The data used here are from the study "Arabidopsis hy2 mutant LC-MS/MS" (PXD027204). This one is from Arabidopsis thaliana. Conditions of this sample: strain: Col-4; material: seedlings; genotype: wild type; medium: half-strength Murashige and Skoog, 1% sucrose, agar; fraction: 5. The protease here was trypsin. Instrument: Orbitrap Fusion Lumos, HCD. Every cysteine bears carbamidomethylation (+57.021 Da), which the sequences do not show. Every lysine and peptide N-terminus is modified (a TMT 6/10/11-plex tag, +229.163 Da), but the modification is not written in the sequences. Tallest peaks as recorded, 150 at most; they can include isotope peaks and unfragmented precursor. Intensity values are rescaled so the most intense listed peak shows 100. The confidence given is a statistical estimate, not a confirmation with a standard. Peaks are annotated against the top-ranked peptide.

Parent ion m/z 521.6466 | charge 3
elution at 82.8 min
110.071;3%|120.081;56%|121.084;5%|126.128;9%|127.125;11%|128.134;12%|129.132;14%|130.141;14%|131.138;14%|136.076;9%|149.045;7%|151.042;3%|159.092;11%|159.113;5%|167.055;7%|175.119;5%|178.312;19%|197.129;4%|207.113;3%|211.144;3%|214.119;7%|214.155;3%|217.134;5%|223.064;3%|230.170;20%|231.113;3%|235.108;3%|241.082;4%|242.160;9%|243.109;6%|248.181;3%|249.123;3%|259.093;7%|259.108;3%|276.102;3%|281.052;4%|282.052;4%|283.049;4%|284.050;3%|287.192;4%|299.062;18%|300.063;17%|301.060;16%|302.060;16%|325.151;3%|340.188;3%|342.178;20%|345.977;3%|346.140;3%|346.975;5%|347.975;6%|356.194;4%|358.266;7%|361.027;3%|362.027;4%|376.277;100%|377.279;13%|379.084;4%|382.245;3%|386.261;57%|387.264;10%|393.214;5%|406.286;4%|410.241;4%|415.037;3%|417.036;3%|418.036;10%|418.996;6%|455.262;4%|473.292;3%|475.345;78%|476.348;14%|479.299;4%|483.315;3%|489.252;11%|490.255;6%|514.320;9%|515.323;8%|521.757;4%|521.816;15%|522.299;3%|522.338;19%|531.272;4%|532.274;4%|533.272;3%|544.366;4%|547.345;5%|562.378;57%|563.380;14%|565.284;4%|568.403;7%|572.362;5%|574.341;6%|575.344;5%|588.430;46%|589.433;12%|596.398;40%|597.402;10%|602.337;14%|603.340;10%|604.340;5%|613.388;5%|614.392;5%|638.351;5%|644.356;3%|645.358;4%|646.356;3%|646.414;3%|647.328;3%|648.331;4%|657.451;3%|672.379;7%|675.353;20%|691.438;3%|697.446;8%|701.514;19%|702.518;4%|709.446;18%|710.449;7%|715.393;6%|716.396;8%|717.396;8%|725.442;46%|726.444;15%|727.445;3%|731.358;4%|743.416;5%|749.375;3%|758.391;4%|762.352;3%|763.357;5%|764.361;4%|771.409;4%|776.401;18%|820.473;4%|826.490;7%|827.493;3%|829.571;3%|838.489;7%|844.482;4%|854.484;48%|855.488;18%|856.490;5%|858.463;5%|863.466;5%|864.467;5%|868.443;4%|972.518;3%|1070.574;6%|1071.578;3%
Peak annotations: 376.277 y1, 475.345 y2, 562.378 y3, 709.446 y4, 838.489 y5, 287.192 b1, 386.261 b2, 483.315 b3, 596.398 b4, 725.442 b5, 854.484 b6, 544.366 y3-18, 691.438 y4-18, 820.473 y5-18, 1070.574 b8-18, 358.266 a2, 568.403 a4, 697.446 a5, 826.490 a6, 197.129 int VP, 207.113 int FS-28, 211.144 int PL, 235.108 int FS, 241.082 int EE-18, 259.093 int EE, 340.188 int PLE, 120.081 immonium F, 230.170 cleaved tag, 126.128 reporter ion, 127.125 reporter ion, 128.134 reporter ion, 129.132 reporter ion, 130.141 reporter ion, 131.138 reporter ion, 121.084 immonium F 13C, 377.279 y1 13C, 387.264 b2 13C, 476.348 y2 13C, 563.380 y3 13C, 597.402 b4 13C, 710.449 y4 13C, 726.444 b5 13C, 727.445 b5 13C2, 827.493 a6 13C, 855.488 b6 13C, 856.490 b6 13C2, 1071.578 b8-18 13C
Call: GVPLEEFSVK
Confidence: 99%
Lower-ranked matches: none close
PTMs: only the fixed ones
Calculated mass: 1561.9121 Da
Backbone bonds with an ion: 9 of 9
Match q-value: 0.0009
Stretches of unproven order: none